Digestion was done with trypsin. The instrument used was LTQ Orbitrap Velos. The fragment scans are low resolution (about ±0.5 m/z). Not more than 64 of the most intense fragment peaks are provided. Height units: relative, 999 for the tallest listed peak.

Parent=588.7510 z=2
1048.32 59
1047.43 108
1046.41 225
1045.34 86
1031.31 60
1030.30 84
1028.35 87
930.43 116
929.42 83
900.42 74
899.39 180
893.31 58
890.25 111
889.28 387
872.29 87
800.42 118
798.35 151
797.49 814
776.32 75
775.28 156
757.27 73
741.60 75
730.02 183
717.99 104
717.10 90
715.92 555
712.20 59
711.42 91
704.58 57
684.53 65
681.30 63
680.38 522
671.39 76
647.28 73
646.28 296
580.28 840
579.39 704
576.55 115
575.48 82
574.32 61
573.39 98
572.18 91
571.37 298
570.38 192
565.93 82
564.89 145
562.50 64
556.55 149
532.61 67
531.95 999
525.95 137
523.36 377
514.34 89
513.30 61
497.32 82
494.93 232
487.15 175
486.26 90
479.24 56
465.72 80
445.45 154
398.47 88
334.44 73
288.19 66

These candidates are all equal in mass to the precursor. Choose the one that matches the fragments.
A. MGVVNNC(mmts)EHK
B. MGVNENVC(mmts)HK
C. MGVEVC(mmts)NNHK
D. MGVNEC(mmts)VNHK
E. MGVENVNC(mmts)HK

Final answer: D, MGVNEC(mmts)VNHK.

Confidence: 0.99
Annotated peaks: 288.19: b3 | 445.45: y7++ | 479.24: y4-H2O | 494.93: y8++ | 497.32: y4 | 513.30: b5-H2O | 523.36: y9++ | 579.39: prec-H2O++ | 646.28: y5 | 647.28: y5 M+1 | 680.38: b6 | 681.30: b6 M+1 | 757.27: y6-H2O | 775.28: y6 | 776.32: y6 M+1 | 872.29: y7-NH3 | 889.28: y7 | 890.25: y7 M+1 | 893.31: b8 | 1028.35: y9-NH3 | 1030.30: b9 | 1031.31: b9 M+1 | 1045.34: y9